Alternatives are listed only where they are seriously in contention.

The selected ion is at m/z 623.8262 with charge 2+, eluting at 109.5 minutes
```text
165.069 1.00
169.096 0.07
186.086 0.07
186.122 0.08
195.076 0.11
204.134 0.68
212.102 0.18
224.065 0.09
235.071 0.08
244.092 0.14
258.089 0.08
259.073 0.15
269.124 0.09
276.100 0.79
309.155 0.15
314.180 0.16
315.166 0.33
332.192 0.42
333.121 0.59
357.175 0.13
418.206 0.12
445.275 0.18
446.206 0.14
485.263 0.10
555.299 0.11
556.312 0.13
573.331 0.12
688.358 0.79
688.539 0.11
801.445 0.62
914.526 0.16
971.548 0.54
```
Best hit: M(+15.99)QGLIDQLQGK
Chance of being right: 0.99
Competing matches: n/a
Modifications: oxidation on M1
Bonds covered: 8 of 10
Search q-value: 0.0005
Fragment ions: 186.086 int. QG; 186.122 y2-H2O; 204.134 y2; 212.102 b2-CH4SO; 244.092 int. DQ; 258.089 b2-H2O; 259.073 b2-NH3; 269.124 b3-CH4SO; 276.100 b2; 314.180 y3-H2O; 315.166 y3-NH3; 332.192 y3; 333.121 b3; 357.175 int. IDQ; 445.275 y4; 446.206 b4; 556.312 y5-NH3; 573.331 y5; 688.358 y6; 801.445 y7; 914.526 y8; 971.548 y9

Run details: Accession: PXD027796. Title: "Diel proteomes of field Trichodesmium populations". Sample details: organism: Trichodesmium; material: colonies of mixed morphology; setting: open ocean surface, subtropical Atlantic; extract: SDS protein extract, tryptic digest. The proteins had been digested by trypsin. Mass spectrometer used: Q Exactive HF.